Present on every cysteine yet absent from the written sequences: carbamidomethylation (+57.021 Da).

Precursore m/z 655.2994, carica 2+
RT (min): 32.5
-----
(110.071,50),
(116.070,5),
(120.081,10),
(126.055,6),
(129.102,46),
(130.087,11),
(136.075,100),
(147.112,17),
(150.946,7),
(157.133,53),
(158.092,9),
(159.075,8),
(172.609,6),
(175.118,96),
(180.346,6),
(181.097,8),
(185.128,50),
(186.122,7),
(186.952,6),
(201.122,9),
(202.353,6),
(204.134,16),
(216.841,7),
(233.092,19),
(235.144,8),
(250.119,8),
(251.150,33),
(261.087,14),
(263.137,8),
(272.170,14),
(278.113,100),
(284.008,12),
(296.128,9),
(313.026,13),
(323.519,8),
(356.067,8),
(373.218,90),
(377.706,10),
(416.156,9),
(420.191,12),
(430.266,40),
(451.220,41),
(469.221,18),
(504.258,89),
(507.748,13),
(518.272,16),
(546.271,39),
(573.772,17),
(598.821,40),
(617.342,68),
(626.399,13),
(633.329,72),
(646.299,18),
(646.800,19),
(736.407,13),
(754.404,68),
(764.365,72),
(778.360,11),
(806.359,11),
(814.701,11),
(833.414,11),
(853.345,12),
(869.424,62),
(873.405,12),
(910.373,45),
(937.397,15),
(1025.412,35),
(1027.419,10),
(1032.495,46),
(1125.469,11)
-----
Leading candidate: YNYN[Deamidated]HLMPTR
Probability correct: 99%
Mods: deamidation on N4
Formula: C58H84N16O17S
Calculated monoisotopic mass: 1308.5921 Da
Precursor error: -6.0 ppm
From protein: Large ribosomal subunit protein eL27 (RPL27, P61353)
Residues: 75-84
Taxon: Homo sapiens
Neutral mass: 1308.584 Da
Order taken from the database: P8-T9
Assignments: b2 278.11, immonium Y 136.08, y1 175.12, y3 373.22, y4 504.26, y5 617.34, y6 754.40, y7 869.42, immonium H 110.07, y8 1032.50, int HL 251.15, parent-NH3++ 646.80, parent-H2O++ 646.30, y9++ 573.77, b7 937.40, b2-NH3 261.09, y8-H2O++ 507.75, b6 806.36, y6++ 377.71, y1-NH3 158.09, int YN[Deamidated]H 416.16, a2 250.12

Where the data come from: Sample species: Homo sapiens. How were the ions fragmented? By HCD.